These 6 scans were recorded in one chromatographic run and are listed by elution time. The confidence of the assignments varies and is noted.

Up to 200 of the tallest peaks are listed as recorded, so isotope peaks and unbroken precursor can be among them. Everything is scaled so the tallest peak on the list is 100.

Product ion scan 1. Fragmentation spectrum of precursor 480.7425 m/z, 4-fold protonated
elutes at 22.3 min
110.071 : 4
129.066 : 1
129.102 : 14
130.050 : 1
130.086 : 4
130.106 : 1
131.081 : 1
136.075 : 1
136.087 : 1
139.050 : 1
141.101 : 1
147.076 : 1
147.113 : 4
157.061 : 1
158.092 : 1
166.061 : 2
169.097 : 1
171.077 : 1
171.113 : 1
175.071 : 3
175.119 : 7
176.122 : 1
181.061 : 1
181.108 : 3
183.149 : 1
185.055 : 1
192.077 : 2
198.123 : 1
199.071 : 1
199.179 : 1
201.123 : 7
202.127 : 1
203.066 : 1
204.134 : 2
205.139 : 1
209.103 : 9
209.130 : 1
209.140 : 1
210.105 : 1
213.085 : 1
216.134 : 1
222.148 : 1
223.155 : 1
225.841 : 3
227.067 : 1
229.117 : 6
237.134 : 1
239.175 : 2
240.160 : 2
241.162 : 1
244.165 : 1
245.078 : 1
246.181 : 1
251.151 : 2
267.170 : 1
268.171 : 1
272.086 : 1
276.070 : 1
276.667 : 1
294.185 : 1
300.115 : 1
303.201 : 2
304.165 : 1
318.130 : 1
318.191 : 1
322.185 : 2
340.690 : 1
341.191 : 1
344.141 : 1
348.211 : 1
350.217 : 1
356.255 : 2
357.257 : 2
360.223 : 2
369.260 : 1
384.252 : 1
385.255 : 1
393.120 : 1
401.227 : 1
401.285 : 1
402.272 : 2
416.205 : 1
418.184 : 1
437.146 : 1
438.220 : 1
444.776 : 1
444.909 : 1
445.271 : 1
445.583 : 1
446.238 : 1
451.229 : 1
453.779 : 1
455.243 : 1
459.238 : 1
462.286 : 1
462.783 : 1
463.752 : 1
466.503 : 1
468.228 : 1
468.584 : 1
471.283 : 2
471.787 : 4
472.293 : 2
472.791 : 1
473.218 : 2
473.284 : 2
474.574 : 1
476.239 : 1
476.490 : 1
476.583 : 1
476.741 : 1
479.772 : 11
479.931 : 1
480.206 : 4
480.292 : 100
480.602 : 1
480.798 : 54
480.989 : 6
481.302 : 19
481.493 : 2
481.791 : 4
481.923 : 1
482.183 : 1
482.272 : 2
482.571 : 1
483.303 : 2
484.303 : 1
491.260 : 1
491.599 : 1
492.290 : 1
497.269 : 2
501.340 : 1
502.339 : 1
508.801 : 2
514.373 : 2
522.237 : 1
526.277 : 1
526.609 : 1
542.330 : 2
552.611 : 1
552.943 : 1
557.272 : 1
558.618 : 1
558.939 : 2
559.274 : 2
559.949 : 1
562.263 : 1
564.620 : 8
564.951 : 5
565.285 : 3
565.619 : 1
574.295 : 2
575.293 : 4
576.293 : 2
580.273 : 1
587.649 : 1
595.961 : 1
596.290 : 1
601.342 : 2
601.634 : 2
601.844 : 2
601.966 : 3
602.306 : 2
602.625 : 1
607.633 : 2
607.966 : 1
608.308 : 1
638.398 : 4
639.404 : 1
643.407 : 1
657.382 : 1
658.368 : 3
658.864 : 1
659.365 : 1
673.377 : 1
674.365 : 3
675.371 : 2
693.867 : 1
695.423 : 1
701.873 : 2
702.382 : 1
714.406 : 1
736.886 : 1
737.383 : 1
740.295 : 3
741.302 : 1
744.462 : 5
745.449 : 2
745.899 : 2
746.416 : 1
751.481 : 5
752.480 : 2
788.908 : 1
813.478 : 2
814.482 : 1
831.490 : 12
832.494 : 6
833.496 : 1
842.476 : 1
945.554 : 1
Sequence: VEDSSSNGQAH[+57.0215]IHVVGVK (prob. 0.75)
Peak identities: imm(H) 110.071, y1-H2O 129.102, y1-NH3 130.086, y1-H2O 13C 130.106, y1 147.113, a2 201.123, a2 13C 202.127, b2 229.117, y2 246.181, y3 303.201, b3 344.141, int(IHV) 350.217, y11+++ 401.227, y4 402.272, y8++ 473.284, precursor-H2O++++ 476.239, precursor-NH3++++ 476.490, precursor-NH3++++ 13C 476.741, y14+++ 497.269, y5 501.340, y9++ 508.801, y15+++ 526.277, y15+++ 13C 526.609, b16+++ 558.939, b16+++ 13C 559.274, y16+++ 564.620, y16+++ 13C 564.951, y16+++ 13C2 565.285, y16+++ 13C3 565.619, y11++ 601.342, y11++ 13C 601.844, y17+++ 607.633, y17+++ 13C 607.966, y6 638.398, y6 13C 639.404, y12++ 658.368, y12++ 13C 658.864, y12++ 13C2 659.365, y13++ 701.873, y14-NH3++ 736.886, y14-NH3++ 13C 737.383, y7 751.481, y7 13C 752.480, y15++ 788.908, y8 945.554

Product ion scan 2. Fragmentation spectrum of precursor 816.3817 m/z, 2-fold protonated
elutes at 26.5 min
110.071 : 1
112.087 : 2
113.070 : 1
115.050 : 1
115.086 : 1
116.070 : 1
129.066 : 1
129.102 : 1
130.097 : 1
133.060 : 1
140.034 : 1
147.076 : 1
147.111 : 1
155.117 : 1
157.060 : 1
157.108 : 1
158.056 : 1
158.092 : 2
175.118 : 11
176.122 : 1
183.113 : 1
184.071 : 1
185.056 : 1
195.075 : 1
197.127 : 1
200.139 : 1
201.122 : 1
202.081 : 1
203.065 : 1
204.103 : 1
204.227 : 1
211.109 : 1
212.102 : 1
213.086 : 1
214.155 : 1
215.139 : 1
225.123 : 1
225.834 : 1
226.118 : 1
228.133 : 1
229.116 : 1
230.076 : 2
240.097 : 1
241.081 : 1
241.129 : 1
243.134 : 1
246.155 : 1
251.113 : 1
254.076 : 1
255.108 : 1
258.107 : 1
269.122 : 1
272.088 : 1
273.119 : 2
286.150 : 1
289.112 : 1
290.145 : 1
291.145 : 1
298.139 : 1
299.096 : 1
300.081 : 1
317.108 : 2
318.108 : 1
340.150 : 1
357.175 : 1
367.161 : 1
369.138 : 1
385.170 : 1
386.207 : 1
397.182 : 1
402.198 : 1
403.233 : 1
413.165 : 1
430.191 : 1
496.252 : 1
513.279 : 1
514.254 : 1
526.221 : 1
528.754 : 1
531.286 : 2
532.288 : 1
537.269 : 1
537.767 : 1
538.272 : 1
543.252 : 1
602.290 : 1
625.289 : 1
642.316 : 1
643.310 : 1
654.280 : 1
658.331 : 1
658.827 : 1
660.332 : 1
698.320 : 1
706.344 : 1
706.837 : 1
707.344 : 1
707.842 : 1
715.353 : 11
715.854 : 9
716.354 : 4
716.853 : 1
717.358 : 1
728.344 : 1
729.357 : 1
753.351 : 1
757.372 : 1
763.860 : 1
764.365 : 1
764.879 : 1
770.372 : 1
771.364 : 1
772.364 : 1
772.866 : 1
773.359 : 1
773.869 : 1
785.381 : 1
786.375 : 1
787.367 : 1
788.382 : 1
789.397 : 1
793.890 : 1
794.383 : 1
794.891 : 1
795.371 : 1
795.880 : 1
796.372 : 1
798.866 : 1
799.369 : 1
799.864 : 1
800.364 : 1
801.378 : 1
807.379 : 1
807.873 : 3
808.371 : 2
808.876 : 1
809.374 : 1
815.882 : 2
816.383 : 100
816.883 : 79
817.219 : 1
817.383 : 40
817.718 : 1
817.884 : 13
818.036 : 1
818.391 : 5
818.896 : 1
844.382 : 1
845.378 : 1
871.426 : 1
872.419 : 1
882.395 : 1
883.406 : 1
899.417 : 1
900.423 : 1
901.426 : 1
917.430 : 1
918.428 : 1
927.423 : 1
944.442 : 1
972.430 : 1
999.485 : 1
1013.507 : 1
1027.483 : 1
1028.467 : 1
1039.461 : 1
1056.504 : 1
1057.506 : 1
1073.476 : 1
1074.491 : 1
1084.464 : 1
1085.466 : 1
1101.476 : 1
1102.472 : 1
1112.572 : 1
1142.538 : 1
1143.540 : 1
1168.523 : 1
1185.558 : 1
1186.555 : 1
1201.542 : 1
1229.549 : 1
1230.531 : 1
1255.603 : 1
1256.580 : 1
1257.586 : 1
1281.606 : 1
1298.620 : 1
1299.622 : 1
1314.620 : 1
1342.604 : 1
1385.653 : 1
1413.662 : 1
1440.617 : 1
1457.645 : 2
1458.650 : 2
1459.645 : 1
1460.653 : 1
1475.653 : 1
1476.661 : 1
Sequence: SN[+0.9840]NLEREQEQLDR (prob. 0.98)
Mods: deamidation on N2
Formula: C64H106N22O28
Peak identities: imm(R-NH3) 112.087, y1-H2O 157.108, y1-NH3 158.092, y1 175.118, y1 13C 176.122, b2-H2O 185.056, int(NL-CO) 200.139, int(LD-CO) 201.122, int(N[+0.9840]N-CO) 202.081, b2 203.065, int(LE-CO) 215.139, int(LE-H2O) 225.123, int(NL) 228.133, int(LD) 229.116, int(N[+0.9840]N) 230.076, int(EQ-H2O) 240.097, int(LE) 243.134, int(EQ) 258.107, y2-NH3 273.119, int(ER) 286.150, a3 289.112, y2 290.145, b3-H2O 299.096, b3-NH3 300.081, b3 317.108, int(NLE) 357.175, y3-NH3 386.207, a4 402.198, y3 403.233, b4-NH3 413.165, b4 430.191, y4-H2O 513.279, y8-NH3++ 528.754, y4 531.286, y4 13C 532.288, y8++ 537.269, y8++ 13C 537.767, y8++ 13C2 538.272, int(EREQ) 543.252, y5-H2O 642.316, y10++ 658.331, y10++ 13C 658.827, y5 660.332, y11-H2O++ 706.344, y11-NH3++ 706.837, y11-NH3++ 13C 707.344, y11-NH3++ 13C2 707.842, y11++ 715.353, y11++ 13C 715.854, y11++ 13C2 716.354, y11++ 13C3 716.853, y12-H2O++ 763.860, y6-H2O 770.372, y6-NH3 771.364, y6-NH3 13C 772.364, y12++ 772.866, y6 788.382, precursor-H2O++ 807.379, precursor-NH3++ 807.873, precursor-NH3++ 13C 808.371, precursor-NH3++ 13C2 808.876, precursor-NH3++ 13C3 809.374, precursor++ 816.383, precursor++ 13C 816.883, precursor++ 13C2 817.383, precursor++ 13C3 817.884, b7 844.382, b7 13C 845.378, y7-H2O 899.417, y7-H2O 13C 900.423, y7-H2O 13C2 901.426, y7 917.430, y7 13C 918.428, a8 944.442, b8 972.430, y8-NH3 1056.504, y8-NH3 13C 1057.506, a9 1073.476, b9 1101.476, b9 13C 1102.472, y10-NH3 1298.620, y10-NH3 13C 1299.622, b12-NH3 1440.617, b12 1457.645, b12 13C 1458.650, b12 13C2 1459.645, b12 13C3 1460.653

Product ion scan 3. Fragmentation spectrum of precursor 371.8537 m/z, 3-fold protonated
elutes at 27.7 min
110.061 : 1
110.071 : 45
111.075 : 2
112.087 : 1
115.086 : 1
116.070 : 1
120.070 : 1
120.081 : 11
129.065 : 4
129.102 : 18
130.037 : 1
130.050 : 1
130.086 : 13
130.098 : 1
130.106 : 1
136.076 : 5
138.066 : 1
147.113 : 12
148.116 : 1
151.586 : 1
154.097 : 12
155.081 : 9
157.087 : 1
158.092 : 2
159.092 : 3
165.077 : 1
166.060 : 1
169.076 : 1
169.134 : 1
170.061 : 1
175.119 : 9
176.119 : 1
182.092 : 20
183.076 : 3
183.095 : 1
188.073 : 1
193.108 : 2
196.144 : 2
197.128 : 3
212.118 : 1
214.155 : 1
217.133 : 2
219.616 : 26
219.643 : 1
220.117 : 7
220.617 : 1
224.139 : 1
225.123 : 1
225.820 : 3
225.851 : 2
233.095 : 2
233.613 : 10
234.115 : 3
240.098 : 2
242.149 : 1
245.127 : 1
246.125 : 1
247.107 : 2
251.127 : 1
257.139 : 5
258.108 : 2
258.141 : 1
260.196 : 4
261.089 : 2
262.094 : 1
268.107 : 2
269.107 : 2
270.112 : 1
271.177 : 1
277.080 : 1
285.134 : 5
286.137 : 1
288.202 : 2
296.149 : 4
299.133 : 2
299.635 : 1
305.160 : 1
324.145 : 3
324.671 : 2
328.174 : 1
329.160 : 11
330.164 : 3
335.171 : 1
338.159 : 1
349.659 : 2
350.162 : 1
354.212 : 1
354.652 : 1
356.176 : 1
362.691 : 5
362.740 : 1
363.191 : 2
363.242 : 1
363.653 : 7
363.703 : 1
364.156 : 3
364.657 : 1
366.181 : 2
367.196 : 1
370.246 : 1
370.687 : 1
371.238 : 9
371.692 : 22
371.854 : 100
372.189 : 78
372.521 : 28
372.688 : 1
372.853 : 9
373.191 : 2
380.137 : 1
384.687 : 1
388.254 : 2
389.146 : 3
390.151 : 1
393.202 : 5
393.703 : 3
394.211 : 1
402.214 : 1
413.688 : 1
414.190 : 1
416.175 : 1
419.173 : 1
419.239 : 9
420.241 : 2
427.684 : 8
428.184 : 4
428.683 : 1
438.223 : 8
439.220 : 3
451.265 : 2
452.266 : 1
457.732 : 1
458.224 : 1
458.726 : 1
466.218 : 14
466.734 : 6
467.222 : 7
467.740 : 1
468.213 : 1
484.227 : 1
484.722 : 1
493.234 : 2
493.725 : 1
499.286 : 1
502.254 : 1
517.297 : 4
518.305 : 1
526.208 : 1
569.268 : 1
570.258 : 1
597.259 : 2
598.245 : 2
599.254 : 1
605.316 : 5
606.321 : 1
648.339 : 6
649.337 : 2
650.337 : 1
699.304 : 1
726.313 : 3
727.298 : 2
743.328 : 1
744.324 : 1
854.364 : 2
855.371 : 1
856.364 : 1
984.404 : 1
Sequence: no peptide assigned

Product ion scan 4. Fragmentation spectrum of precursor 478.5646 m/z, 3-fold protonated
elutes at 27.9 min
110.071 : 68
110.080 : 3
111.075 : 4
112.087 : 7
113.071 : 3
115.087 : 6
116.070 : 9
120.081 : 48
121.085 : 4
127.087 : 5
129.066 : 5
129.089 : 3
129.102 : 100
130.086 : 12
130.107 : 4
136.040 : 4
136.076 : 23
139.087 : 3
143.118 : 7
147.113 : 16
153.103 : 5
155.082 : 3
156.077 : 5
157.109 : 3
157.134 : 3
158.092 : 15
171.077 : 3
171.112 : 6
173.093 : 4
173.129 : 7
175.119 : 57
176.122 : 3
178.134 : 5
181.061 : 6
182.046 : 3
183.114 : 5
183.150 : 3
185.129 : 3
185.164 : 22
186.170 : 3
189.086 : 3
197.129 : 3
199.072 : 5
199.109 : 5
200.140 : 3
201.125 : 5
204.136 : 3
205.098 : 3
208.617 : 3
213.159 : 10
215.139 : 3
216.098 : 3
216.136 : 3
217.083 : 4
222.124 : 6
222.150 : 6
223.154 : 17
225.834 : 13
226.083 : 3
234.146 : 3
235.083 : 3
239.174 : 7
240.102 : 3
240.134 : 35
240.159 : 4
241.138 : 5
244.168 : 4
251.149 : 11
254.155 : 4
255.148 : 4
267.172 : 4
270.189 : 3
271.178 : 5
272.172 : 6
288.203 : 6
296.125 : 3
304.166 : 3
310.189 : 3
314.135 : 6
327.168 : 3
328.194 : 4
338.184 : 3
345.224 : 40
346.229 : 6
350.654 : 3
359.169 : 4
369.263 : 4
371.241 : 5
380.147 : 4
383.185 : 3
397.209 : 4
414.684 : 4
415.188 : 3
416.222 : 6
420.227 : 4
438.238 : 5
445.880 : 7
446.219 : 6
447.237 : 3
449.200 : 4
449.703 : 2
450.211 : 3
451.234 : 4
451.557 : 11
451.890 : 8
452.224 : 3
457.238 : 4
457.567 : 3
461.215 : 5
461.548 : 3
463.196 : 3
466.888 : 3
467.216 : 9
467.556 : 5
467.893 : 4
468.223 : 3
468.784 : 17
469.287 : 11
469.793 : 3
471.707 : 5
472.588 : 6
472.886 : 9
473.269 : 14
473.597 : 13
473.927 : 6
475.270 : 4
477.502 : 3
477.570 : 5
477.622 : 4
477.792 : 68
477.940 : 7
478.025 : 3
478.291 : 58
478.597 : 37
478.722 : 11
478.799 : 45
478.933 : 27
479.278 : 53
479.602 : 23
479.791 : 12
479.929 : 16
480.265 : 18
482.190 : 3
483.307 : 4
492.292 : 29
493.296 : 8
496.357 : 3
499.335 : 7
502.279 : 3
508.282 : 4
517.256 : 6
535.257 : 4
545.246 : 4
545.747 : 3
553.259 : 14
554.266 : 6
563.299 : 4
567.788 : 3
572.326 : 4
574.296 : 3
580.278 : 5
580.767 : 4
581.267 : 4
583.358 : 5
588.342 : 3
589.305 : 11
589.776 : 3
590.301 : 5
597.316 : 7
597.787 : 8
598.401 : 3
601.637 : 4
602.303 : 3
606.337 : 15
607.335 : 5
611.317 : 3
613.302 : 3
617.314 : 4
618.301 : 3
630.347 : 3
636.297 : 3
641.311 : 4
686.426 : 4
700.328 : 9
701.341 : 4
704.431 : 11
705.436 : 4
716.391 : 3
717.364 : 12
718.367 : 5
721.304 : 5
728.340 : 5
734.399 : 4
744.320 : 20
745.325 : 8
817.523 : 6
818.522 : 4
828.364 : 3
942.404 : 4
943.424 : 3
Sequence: [-18.0106]-EKPTDM[+15.9949]QNFGLR (prob. 0.75)
Peak identities: imm(R-NH3) 112.087, imm(F) 120.081, imm(F) 13C 121.085, y1-H2O 157.109, y1-NH3 158.092, y1 175.119, y1 13C 176.122, b2-H2O 222.124, b2 240.134, b2 13C 241.138, y2-NH3 271.178, y2 288.203, int(PTD-H2O) 296.125, int(PTD) 314.135, y3-NH3 328.194, y3 345.224, y3 13C 346.229, b6++ 350.654, b7++ 414.684, b7++ 13C 415.188, b4-H2O 420.227, b4 438.238, precursor-CH4SO+++ 457.238, b8-NH3++ 463.196, b8++ 471.707, precursor-NH3+++ 472.886, y4-NH3 475.270, y4 492.292, y4 13C 493.296, b5-H2O 535.257, b9++ 545.246, b9++ 13C 545.747, b5 553.259, b5 13C 554.266, y5-NH3 589.305, y10++ 597.787, y5 606.337, y5 13C 607.335, b6-CH4SO 636.297, y6-NH3 717.364, y6-NH3 13C 718.367, y6 734.399, b7 828.364, b8 942.404

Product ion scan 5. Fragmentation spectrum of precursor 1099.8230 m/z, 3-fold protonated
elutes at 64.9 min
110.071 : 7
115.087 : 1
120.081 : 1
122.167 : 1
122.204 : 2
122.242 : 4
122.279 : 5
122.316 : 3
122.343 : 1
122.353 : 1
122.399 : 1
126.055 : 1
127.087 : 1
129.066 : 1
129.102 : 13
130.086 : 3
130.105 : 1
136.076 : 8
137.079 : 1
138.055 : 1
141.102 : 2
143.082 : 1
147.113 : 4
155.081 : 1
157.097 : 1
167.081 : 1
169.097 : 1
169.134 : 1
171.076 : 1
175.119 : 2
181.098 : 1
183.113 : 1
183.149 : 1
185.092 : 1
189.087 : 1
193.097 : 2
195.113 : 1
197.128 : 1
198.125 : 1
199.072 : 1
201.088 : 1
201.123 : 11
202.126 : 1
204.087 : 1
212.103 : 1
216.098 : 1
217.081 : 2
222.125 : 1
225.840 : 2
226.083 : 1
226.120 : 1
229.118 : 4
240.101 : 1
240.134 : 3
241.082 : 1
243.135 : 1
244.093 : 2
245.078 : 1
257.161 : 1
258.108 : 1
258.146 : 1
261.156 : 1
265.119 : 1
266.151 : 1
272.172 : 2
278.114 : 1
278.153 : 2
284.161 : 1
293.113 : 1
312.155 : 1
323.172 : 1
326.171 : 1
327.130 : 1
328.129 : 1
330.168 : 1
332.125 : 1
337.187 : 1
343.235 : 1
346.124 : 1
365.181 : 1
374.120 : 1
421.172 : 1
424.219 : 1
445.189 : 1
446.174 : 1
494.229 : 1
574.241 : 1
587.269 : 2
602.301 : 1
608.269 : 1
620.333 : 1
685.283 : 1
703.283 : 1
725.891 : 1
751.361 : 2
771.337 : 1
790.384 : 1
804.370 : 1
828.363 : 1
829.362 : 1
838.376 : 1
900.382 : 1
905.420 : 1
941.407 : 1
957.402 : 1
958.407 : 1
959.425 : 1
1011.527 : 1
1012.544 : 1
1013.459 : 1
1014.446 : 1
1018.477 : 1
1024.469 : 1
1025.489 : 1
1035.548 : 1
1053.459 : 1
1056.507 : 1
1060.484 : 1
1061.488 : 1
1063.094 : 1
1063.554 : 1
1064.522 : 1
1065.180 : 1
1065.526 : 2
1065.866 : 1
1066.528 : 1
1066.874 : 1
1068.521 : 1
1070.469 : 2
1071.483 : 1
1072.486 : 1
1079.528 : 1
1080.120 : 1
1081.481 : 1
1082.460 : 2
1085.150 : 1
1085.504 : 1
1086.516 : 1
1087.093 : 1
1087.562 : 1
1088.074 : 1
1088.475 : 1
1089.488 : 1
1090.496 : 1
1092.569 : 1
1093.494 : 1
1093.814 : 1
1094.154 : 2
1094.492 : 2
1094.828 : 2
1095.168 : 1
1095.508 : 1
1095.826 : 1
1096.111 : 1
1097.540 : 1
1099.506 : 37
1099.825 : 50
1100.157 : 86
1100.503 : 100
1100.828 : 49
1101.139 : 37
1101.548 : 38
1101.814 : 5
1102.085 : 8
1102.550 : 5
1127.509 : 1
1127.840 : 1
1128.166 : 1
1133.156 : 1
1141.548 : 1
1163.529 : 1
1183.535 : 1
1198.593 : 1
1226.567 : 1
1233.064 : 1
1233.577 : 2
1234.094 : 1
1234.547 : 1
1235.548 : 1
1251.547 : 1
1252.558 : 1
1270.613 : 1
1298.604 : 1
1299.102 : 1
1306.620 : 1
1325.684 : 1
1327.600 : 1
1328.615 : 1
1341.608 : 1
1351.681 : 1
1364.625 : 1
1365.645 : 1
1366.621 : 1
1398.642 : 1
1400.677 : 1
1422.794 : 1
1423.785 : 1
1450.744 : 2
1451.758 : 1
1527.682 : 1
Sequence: DLTDEEKQEYLNEYEAEK[+57.0215]IEYNESMK (prob. 0.60) / DLTDEEKQEYLNEYEAE[+57.0215]KIEYNESMK (prob. 0.10)
Peak identities (first sequence): y1-H2O 129.102, y1-NH3 130.086, y1-H2O 13C 130.105, imm(Y) 136.076, imm(Y) 13C 137.079, y1 147.113, a2 201.123, a2 13C 202.126, b2 229.118, y2 278.153, b3-H2O 312.155, b3 330.168, int(TDE) 346.124, y3 365.181, int(DEE) 374.120, int(QEY) 421.172, b4 445.189, y4 494.229, b5 574.241, y5 608.269, b6 703.283, y6 771.337, b13++ 804.370, y7 900.382, b8-H2O 941.407, b8 959.425, y8 1013.459, a9 1060.484, y25+++ 1061.488, b9-H2O 1070.469, b9 1088.475, b9 13C 1089.488, b9 13C2 1090.496, precursor-H2O+++ 1093.814, precursor-H2O+++ 13C 1094.154, precursor-H2O+++ 13C2 1094.492, precursor-H2O+++ 13C3 1094.828, precursor+++ 1099.825, precursor+++ 13C 1100.157, y9 1198.593, b10 1251.547, b10 13C 1252.558, y10 1327.600, y10 13C 1328.615, b11 1364.625, y11 1398.642, y12 1527.682

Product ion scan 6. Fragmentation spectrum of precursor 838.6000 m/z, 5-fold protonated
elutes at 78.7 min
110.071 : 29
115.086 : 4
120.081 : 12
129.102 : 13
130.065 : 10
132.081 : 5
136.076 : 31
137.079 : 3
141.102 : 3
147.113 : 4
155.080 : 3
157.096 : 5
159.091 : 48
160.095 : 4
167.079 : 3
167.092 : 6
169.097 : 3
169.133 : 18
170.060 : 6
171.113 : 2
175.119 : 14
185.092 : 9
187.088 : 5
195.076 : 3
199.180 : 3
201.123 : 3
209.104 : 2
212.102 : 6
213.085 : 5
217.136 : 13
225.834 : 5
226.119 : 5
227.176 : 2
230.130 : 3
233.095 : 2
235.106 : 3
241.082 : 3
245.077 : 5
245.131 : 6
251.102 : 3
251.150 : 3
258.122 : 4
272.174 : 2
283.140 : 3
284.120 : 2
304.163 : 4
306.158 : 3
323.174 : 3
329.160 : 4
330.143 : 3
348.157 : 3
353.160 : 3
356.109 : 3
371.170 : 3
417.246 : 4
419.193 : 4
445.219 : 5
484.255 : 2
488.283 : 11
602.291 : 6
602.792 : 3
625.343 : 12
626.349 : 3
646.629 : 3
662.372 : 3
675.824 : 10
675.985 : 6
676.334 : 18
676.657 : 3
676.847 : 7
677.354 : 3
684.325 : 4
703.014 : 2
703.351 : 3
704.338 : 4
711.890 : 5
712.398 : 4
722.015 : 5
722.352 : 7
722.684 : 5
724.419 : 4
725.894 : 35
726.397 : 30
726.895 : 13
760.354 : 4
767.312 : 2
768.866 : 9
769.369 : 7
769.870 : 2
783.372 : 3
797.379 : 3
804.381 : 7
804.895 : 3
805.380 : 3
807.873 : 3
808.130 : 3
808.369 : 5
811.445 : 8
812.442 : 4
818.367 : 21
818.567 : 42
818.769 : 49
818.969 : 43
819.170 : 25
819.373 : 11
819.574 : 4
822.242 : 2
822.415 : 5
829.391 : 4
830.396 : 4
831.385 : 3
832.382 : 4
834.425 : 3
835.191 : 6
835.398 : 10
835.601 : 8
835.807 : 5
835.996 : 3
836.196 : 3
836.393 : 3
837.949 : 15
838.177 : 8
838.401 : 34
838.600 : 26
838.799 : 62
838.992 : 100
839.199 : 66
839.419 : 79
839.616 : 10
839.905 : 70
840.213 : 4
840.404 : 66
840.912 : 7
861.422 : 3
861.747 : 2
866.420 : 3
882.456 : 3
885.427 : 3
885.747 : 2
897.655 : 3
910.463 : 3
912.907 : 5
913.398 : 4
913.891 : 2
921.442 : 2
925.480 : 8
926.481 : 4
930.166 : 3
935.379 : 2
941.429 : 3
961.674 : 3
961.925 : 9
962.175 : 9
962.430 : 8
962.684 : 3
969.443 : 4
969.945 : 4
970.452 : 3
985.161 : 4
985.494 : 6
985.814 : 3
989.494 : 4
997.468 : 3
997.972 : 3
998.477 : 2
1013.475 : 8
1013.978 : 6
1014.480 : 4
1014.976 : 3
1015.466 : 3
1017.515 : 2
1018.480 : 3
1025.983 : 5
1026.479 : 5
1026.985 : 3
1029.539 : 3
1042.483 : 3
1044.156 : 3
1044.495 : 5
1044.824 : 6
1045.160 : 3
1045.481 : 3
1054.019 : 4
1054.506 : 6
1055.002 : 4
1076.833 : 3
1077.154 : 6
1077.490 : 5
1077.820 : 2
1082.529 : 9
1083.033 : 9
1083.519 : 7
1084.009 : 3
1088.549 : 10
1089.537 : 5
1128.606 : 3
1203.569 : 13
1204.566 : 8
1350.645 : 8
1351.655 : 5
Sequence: NPDLH[+57.0215]EDNVTEQTHHIIIPSYAAWFDYNSVHAIER (prob. 0.20) / NPDLHEDNVTEQTH[+57.0215]HIIIPSYAAWFDYNSVHAIER (prob. 0.15) / NPDLHEDNVTEQTHH[+57.0215]IIIPSYAAWFDYNSVHAIER (prob. 0.15) / NPDLHE[+57.0215]DNVTEQTHHIIIPSYAAWFDYNSVHAIER (prob. 0.05)
Peak identities (first sequence): imm(H) 110.071, imm(F) 120.081, imm(Y) 136.076, imm(Y) 13C 137.079, imm(W) 159.091, imm(W) 13C 160.095, y1 175.119, b2-NH3 195.076, b2 212.102, y2 304.163, int(AAW) 329.160, int(PSY-H2O) 330.143, int(PSY) 348.157, y3 417.246, int(PSYA) 419.193, y4 488.283, y10++ 602.291, y10++ 13C 602.792, y5 625.343, y5 13C 626.349, b16+++ 646.629, y11++ 675.824, y17+++ 675.985, b17+++ 684.325, b18+++ 722.015, b18+++ 13C 722.352, b18+++ 13C2 722.684, y6 724.419, y12-NH3++ 760.354, y12++ 768.866, y12++ 13C 769.369, y12++ 13C2 769.870, b20+++ 783.372, y13++ 804.381, y7 811.445, y7 13C 812.442, y14-NH3++ 831.385, precursor-NH3^5 835.191, precursor-NH3^5 13C 835.398, precursor-NH3^5 13C2 835.601, precursor-NH3^5 13C3 835.807, precursor^5 838.600, precursor^5 13C 838.799, precursor^5 13C2 838.992, precursor^5 13C3 839.199, b22+++ 861.422, b15++ 912.907, y15++ 921.442, y8 925.480, y8 13C 926.481, b16++ 969.443, b16++ 13C 969.945, b16++ 13C2 970.452, y17++ 1013.475, y17++ 13C 1013.978, y17++ 13C2 1014.480, y17++ 13C3 1014.976, b17++ 1025.983, b17++ 13C 1026.479, b17++ 13C2 1026.985, b18++ 1082.529, b18++ 13C 1083.033, y9 1088.549, y10 1203.569, y10 13C 1204.566, y11 1350.645, y11 13C 1351.655

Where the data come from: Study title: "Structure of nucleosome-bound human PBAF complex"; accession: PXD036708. Origin (species): Homo sapiens. Conditions of this sample: strain: Expi293F; material: purified recombinant PBAF complex bound to acetylated nucleosome; treatment: DSS cross-linking with ADP-BeF3. Peptides were generated by digestion with trypsin. MS2 spectra: HCD, acquired on Q Exactive.